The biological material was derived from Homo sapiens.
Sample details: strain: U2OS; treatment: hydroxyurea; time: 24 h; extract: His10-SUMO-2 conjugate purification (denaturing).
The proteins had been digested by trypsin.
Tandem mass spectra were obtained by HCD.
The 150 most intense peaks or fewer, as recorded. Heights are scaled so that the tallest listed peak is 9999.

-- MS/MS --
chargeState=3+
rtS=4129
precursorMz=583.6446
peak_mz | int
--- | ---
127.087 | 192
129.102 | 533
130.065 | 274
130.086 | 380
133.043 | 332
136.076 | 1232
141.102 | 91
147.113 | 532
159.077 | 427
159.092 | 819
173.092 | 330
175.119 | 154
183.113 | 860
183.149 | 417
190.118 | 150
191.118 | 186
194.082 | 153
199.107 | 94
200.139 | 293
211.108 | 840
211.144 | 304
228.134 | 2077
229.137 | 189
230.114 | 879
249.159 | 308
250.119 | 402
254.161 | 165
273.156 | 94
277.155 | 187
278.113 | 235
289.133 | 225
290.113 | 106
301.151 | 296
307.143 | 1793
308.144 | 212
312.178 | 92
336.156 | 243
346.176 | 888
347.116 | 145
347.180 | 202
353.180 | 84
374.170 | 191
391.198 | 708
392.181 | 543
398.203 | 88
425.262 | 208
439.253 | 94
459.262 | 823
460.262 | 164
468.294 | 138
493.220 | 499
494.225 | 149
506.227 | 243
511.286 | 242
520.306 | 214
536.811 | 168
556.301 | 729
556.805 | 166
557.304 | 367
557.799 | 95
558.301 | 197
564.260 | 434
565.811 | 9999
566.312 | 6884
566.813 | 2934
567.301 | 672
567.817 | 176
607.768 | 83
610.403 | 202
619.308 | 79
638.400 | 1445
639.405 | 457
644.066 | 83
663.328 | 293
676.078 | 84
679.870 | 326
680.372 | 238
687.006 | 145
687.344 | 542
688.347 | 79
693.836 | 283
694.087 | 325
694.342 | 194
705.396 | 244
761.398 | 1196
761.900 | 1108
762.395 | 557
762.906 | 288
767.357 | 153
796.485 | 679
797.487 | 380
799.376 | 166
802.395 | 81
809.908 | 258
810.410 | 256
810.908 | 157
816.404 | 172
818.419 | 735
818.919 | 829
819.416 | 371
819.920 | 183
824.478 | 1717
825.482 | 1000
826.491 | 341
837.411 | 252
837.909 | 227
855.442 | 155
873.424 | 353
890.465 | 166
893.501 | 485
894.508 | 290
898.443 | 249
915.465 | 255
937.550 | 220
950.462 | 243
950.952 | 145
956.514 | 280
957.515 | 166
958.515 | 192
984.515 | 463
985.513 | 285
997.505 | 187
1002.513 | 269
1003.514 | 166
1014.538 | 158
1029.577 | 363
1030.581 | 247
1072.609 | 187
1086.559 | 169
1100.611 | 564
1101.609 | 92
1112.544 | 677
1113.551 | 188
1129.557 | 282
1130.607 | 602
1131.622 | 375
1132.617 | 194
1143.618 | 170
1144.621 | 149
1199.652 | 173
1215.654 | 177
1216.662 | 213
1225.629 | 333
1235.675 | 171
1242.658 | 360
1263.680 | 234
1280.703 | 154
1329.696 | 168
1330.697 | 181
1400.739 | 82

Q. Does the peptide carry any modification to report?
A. Yes, the peptide bears carbamidomethylation on C13.

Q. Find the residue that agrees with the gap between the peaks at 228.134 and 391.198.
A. Gap 163.064: tyrosine (Y), residue mass 163.063.

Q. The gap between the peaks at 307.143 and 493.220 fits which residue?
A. With a residue mass of 186.079, tryptophan (W) matches the gap of 186.077.

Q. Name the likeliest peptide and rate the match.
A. LNYLDPRITVAWC[+57.0215]K
Conf.: 90%
Runners-up: none

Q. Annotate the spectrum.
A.
- y(1)-18, 129.10
- y(1)-17, 130.09
- immonium C(cam), 133.04
- immonium Y, 136.08
- y(1), 147.11
- immonium W, 159.09
- a(2), 200.14
- b(2)-17, 211.11
- b(2), 228.13
- b(2)+i, 229.14
- int YL-28, 249.16
- int NY-28, 250.12
- int PR, 254.16
- int YL, 277.16
- int NY, 278.11
- y(2)-18, 289.13
- y(2), 307.14
- y(2)+i, 308.14
- int WC[+57.0215], 347.12
- b(3)-17, 374.17
- b(3), 391.20
- int YLD, 392.18
- int PRIT, 468.29
- y(3), 493.22
- y(3)+i, 494.23
- int NYLD, 506.23
- y(4), 564.26
- y(9)(2+), 565.81
- y(9)(2+)+i, 566.31
- y(9)(2+)+2i, 566.81
- b(5), 619.31
- int PRITVA, 638.40
- int PRITVA+i, 639.41
- y(5), 663.33
- y(11)(2+), 679.87
- y(11)(2+)+i, 680.37
- y(12)(2+), 761.40
- y(12)(2+)+i, 761.90
- y(12)(2+)+2i, 762.40
- y(13)-17(2+), 809.91
- y(13)-17(2+)+i, 810.41
- y(13)-17(2+)+2i, 810.91
- y(13)(2+), 818.42
- y(13)(2+)+i, 818.92
- y(13)(2+)+2i, 819.42
- y(13)(2+)+3i, 819.92
- b(7)-17, 855.44
- y(9), 1130.61

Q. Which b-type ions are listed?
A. b2, b3 and b5.